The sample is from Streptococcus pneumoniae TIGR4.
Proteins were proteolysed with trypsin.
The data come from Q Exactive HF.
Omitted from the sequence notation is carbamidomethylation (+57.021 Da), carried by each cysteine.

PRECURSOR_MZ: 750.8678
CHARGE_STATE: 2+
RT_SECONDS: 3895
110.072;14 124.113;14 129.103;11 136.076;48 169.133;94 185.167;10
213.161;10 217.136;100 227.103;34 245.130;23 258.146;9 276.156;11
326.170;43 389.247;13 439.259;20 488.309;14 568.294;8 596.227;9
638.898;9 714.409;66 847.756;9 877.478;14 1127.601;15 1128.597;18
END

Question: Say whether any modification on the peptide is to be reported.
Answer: No reportable modification.

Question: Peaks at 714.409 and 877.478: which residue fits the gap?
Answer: The peaks are 163.069 apart, matching tyrosine (Y) with residue mass 163.063.

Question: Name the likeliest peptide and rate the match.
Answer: {"IMESYYPEVLEK": "99%"}

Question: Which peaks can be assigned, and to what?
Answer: 217.136 = a2, 714.409 = y6, 136.076 = imm(Y), 326.170 = internal PEV, 227.103 = internal PE, 245.130 = b2, 439.259 = internal PEVL, 877.478 = y7, 488.309 = y4, 389.247 = y3, 129.103 = y1-H2O, 276.156 = y2, 213.161 = internal VL, 185.167 = internal VL-CO, 258.146 = y2-H2O

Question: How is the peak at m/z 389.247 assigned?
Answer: m/z 389.247 represents y3, namely the last 3 residues (LEK), charge 1+.

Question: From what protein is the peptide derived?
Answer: Alanine--tRNA ligase (alaS, Q97Q48), residues 337 to 348.

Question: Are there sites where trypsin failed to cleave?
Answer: None present.

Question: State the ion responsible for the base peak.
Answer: Ion: a2. m/z: 217.136. Corresponds to the first 2 residues (IM), charge 1+, minus CO.